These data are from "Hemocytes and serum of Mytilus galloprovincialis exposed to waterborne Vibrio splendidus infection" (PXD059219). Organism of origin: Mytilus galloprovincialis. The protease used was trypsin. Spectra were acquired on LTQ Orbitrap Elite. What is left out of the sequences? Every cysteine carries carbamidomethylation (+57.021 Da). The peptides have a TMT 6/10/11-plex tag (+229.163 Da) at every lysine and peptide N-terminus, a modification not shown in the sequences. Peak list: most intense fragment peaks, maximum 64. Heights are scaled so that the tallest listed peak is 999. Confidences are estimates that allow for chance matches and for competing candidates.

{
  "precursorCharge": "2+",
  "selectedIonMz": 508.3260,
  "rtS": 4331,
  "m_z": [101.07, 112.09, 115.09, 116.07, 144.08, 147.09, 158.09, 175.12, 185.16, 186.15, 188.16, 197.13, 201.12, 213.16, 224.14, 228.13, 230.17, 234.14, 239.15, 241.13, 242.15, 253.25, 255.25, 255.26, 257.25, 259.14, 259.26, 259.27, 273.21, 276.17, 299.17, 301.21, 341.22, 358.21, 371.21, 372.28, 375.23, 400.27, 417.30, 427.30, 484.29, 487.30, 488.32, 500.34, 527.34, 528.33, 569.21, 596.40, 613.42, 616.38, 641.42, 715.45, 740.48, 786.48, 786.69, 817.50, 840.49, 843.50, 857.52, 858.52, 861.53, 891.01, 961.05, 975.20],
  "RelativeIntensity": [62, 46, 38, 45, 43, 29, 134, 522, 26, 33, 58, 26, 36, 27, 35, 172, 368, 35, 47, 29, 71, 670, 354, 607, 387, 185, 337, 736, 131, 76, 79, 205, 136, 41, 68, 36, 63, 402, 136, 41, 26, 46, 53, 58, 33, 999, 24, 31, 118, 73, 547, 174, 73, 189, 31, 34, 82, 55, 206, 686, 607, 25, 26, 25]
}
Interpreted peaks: 175.12: y1 | 276.17: y2 | 375.23: y3 | 488.32: y4 | 616.38: y5 | 715.45: y6 | 301.21: b1 | 400.27: b2 | 528.33: b3 | 641.42: b4 | 740.48: b5 | 158.09: y1-NH3 | 259.14: y2-NH3 | 358.21: y3-NH3 | 273.21: a1 | 372.28: a2 | 500.34: a3 | 613.42: a4 | 341.22: int VQL | 101.07: immonium Q | 112.09: immonium R-NH3 | 230.17: whole tag
Possible peptides:
#1 AVQLVTR (99%)
Modifications: only the fixed ones; Monoisotopic mass: 1014.6389 Da; Mass error: -1.4 ppm; Intensity explained: 42%; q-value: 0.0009; Protein match: Actin-related protein 2/3 complex subunit 5 (MGAL_10B032881, A0A8B6DAL8); Taxon: Mytilus galloprovincialis; Precursor neutral mass: 1014.637 Da